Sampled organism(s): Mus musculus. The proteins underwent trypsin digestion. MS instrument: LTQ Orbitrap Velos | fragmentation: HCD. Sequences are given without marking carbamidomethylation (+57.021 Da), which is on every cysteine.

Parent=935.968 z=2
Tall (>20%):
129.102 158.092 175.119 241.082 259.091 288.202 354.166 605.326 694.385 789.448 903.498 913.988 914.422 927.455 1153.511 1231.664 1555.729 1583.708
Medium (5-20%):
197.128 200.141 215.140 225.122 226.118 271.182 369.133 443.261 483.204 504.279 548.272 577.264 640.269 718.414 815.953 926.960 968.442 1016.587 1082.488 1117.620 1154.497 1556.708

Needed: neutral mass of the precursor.
From (m/z − 1.00728) × 2 we get 1869.921 Da.

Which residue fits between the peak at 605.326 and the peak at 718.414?
Delta = 113.088; match: leucine or isoleucine (L/I) (residue mass 113.084).

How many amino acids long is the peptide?
Peptide length = 16 residues.

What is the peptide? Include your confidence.
(pyro)-QEQDRNTLNALTSELR [very high]

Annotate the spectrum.
158.092 (y1-NH3), 175.119 (y1), 197.128 (int(TL-H2O)), 215.140 (int(TL)), 241.082 (b2), 288.202 (y2), 504.279 (y4), 577.264 (b10++), 605.326 (y5), 640.269 (b5), 694.385 (y12++), 718.414 (y6), 789.448 (y7), 903.498 (y8), 926.960 (precursor-H2O++), 927.455 (precursor-NH3++), 968.442 (b8), 1082.488 (b9), 1117.620 (y10), 1153.511 (b10), 1231.664 (y11)